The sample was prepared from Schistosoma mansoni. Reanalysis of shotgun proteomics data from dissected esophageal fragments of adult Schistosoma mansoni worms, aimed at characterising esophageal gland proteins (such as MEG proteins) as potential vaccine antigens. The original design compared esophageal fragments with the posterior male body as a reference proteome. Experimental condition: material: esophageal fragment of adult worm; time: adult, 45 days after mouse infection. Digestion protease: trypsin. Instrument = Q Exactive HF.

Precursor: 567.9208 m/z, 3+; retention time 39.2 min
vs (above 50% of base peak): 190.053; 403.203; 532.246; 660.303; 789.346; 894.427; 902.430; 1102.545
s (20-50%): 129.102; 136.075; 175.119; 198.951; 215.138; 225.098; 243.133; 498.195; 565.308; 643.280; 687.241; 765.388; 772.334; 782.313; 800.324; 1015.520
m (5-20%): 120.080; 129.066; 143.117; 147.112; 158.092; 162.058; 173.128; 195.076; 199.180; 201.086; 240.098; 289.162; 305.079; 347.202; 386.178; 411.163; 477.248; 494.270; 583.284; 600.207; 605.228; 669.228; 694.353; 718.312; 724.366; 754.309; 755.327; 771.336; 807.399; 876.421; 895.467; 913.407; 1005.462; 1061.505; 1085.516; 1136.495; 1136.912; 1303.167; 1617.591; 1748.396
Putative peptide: [Acetyl]-M[Oxidation]DASHSLLEQENNR
P(correct): 0.99
Other possibilities: none
Mods: acetylation on the N-terminus and oxidation on M1; Calculated monoisotopic mass: 1700.7424 Da; Share of listed intensity explained: 59%; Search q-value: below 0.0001; Taxon: Schistosoma mansoni; Precursor neutral mass: 1700.741 Da
Annotated peaks: 158.092 [y1-NH3] | 162.058 [a1] | 175.119 [y1] | 190.053 [b1] | 225.098 [int(SH)] | 289.162 [y2] | 305.079 [b2] | 386.178 [y3-NH3] | 403.203 [y3] | 411.163 [int(DASH)] | 532.246 [y4] | 600.207 [b5] | 643.280 [y5-NH3] | 660.303 [y5] | 669.228 [b6-H2O] | 687.241 [b6] | 771.336 [y6-H2O] | 782.313 [b7-H2O] | 789.346 [y6] | 800.324 [b7] | 902.430 [y7] | 913.407 [b8] | 1015.520 [y8] | 1085.516 [y9-NH3] | 1102.545 [y9]
Probably co-isolated: LEEAEAFATR [z=2] - 243.133 [b2] | 347.202 [y3] | 494.270 [y4] | 565.308 [y5] | 694.353 [y6] | 765.388 [y7] | 894.427 [y8]